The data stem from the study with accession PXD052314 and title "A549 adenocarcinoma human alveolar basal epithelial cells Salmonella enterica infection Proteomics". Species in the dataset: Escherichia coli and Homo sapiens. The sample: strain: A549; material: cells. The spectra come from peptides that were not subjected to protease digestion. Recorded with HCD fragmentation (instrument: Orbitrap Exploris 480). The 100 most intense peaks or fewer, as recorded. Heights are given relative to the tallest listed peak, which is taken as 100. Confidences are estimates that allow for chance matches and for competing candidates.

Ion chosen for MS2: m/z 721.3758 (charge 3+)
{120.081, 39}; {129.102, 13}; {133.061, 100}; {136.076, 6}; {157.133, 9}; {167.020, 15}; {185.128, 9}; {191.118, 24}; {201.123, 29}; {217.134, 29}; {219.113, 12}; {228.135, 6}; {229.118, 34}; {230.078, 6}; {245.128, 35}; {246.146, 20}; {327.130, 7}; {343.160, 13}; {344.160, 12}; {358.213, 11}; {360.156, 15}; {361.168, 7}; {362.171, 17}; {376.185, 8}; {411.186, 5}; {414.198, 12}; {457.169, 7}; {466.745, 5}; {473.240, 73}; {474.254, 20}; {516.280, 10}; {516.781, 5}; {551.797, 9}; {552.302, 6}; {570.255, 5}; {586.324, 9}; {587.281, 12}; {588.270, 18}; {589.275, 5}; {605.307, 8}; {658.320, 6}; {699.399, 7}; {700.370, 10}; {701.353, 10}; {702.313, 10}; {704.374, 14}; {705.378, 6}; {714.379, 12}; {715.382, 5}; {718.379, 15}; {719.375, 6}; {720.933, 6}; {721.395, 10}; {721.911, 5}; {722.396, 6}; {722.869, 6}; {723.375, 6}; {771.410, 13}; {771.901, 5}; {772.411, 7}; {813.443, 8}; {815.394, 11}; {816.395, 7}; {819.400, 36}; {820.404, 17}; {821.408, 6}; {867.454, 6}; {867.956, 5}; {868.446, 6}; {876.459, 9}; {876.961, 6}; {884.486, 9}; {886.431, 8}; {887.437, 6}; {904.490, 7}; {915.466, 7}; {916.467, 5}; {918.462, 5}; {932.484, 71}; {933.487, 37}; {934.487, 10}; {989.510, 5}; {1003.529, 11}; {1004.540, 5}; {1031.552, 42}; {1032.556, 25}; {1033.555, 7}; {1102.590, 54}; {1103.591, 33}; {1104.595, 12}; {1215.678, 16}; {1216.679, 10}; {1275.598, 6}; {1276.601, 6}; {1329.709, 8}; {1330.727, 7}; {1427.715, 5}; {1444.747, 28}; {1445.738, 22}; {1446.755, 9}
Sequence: AFNSGKVDIVAINDPFIDLN 0.99
PTMs: none
Mass error: +0.0 ppm
Matched intensity: 75%
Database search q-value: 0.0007
Residues the ladder does not order: A1-F2, N3-K6
What each peak is: 133.061 (y1), 473.240 (int(DPFI)), 932.484 (b9), 1102.590 (b11), 1031.552 (b10), 120.081 (immonium F), 933.487 (b9 isotope), 819.400 (b8), 245.128 (int(PF)), 229.118 (y2-NH3), 1103.591 (b11 isotope), 217.134 (int(PF-CO)), 1444.747 (b14), 1032.556 (b10 isotope), 191.118 (a2), 1445.738 (b14 isotope), 474.254 (y4), 246.146 (y2), 820.404 (b8 isotope), 1215.678 (b12), 718.379 (y6), 360.156 (int(DPF)), 704.374 (b7), 343.160 (y3-H2O), 771.410 (b15^2+), 1104.595 (b11 2nd isotope), 414.198 (int(AIND)), 219.113 (b2), 358.213 (int(PFI)), 815.394 (y7-H2O), 516.280 (b10^2+), 934.487 (b9 2nd isotope), 701.353 (y6-NH3), 1216.679 (b12 isotope), 700.370 (y6-H2O), 551.797 (b11^2+), 586.324 (int(PFIDL)), 185.128 (int(AI)), 157.133 (int(AI-CO)), 1329.709 (b13), 376.185 (int(FID)), 605.307 (b6), 1033.555 (b10 2nd isotope), 327.130 (int(NDP)), 816.395 (y7-H2O isotope), 915.466 (b9-NH3), 361.168 (y3), 904.490 (a9), 552.302 (b11^2+ isotope), 228.135 (y2-H2O), 705.378 (b7 isotope), 230.078 (int(ND)), 821.408 (b8 2nd isotope), 466.745 (b9^2+), 1427.715 (b14-NH3), 516.781 (b10^2+ isotope), 916.467 (b9-NH3 isotope)